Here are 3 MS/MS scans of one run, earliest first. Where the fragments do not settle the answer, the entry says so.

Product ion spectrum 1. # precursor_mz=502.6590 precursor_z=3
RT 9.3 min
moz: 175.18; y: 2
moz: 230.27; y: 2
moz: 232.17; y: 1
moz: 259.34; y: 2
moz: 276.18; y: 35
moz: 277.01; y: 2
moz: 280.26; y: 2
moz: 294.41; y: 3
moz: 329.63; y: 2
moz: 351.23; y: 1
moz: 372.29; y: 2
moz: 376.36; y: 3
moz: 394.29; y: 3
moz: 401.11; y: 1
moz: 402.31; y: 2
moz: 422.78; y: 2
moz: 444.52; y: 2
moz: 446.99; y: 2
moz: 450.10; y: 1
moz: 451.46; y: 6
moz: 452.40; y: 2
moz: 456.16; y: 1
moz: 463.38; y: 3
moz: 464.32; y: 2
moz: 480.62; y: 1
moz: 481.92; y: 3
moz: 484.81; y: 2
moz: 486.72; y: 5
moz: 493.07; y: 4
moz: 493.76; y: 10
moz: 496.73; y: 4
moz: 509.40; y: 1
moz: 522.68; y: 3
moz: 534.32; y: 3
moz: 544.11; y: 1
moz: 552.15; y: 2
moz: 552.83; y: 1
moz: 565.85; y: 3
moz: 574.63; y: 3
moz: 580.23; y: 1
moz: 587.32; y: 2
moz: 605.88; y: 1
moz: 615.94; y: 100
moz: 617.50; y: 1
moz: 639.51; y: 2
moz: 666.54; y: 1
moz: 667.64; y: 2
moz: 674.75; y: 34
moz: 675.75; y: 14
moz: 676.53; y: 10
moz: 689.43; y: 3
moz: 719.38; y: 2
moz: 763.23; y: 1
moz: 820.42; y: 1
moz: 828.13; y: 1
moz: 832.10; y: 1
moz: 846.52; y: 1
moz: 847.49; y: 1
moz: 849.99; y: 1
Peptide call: (+229.16)-K(+229.16)SLNTQK(+229.16)
Certainty: about even
Interpreted peaks: 376.36 [y1]; 493.07 [b5-H2O++]; 493.76 [b5-NH3++]; 565.85 [b6++]; 674.75 [b2]; 675.75 [b2 iso1]; 719.38 [y4]

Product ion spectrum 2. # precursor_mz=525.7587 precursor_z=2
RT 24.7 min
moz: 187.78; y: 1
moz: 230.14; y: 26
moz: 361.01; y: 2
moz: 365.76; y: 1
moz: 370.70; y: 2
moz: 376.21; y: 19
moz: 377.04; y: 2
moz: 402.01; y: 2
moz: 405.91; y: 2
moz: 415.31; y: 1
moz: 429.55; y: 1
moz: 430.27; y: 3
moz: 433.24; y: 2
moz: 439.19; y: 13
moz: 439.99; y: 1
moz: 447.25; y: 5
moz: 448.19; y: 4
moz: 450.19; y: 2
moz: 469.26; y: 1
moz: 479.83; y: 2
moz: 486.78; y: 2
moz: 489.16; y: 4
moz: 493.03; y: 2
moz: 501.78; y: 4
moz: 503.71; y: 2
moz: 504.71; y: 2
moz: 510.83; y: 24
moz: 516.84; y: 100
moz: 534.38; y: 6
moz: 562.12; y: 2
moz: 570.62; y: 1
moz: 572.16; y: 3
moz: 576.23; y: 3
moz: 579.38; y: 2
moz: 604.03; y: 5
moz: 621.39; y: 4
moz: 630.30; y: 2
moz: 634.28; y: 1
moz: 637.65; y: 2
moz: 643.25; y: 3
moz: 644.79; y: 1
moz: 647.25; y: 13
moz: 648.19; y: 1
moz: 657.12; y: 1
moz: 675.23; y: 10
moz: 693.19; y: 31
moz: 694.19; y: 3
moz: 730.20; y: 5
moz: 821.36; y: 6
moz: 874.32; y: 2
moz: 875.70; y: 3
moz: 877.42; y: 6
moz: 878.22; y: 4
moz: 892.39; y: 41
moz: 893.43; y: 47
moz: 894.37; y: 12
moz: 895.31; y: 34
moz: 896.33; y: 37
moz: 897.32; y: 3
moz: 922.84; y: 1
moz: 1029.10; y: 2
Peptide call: (+42.01)-DAQC(+57.02)SAK(+229.16)
Certainty: about even
Interpreted peaks: 376.21 [y1]; 377.04 [y1 iso1]; 430.27 [y2-NH3]; 447.25 [y2]; 489.16 [a4]; 516.84 [precursor-H2O++]; 534.38 [y3]; 576.23 [a5]; 604.03 [b5]; 647.25 [a6]; 675.23 [b6]; 893.43 [y6]; 894.37 [y6 iso1]

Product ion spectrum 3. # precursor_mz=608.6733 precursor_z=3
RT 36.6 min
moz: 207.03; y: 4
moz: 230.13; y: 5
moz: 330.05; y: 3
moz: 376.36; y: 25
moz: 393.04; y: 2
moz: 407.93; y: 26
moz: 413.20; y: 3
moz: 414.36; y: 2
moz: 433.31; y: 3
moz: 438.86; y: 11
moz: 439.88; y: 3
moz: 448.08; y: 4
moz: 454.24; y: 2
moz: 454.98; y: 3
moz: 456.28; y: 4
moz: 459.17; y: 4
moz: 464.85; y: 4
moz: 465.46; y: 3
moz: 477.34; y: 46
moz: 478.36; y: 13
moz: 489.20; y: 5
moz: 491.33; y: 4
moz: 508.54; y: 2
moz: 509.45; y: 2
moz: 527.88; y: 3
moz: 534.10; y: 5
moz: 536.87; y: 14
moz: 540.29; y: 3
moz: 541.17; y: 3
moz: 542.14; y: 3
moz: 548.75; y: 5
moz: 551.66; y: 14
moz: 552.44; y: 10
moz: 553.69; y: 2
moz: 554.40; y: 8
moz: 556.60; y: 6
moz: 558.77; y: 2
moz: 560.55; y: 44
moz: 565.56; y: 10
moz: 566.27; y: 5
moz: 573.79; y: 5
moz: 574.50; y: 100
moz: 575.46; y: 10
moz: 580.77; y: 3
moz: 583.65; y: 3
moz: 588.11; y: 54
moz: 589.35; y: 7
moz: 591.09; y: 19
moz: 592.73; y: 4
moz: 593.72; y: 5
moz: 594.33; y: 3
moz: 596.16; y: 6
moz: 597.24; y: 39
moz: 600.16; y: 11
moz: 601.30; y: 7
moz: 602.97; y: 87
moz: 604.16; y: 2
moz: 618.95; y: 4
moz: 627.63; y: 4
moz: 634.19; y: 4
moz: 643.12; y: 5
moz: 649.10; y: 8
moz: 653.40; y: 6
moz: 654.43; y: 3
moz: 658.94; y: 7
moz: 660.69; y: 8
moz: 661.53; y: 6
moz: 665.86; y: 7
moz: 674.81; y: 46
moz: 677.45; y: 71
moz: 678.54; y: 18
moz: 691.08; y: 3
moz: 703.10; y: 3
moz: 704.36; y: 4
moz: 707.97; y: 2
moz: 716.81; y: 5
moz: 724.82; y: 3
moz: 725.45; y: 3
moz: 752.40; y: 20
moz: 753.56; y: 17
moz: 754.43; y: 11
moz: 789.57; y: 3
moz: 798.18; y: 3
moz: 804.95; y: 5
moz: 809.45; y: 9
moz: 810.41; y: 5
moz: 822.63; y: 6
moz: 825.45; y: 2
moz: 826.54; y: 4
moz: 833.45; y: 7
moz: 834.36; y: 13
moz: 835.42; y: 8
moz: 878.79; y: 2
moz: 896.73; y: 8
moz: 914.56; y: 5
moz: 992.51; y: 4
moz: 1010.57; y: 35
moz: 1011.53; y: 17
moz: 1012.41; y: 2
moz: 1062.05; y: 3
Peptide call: (+229.16)-YFLVGSNHAETK(+229.16)
Certainty: almost certain
Modified residues: a TMT 6/10/11-plex tag on the N-terminus and a TMT 6/10/11-plex tag on K12
Precursor error: -0.1 ppm
Interpreted peaks: 376.36 [y1]; 407.93 [y5++]; 477.34 [y2]; 478.36 [y2 iso1]; 536.87 [y8++]; 540.29 [b2]; 565.56 [b8-H2O++]; 574.50 [b8++]; 602.97 [precursor-H2O+++]; 653.40 [b3]; 654.43 [b3 iso1]; 674.81 [b10++]; 677.45 [y4]; 678.54 [y4 iso1]; 752.40 [b4]; 809.45 [b5]; 810.41 [b5 iso1]; 1010.57 [b7]; 1011.53 [b7 iso1]

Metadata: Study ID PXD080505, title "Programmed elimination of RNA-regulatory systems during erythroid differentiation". Species in the dataset: Homo sapiens and Mus musculus. The study asks how the CTLH (GID) ubiquitin ligase complex, directed by YPEL5, eliminates RNA-regulatory proteins during late erythropoiesis. These runs are the 12 basic reversed-phase fractions of one TMT-multiplexed proteomics experiment on sorted blood reticulocytes, apparently comparing mice deficient in UBE2H or MAEA (CTLH pathway components) with controls. Enzyme: trypsin. Fragmentation mode: CID. Fragment masses are of low resolution, good to about 0.5 m/z.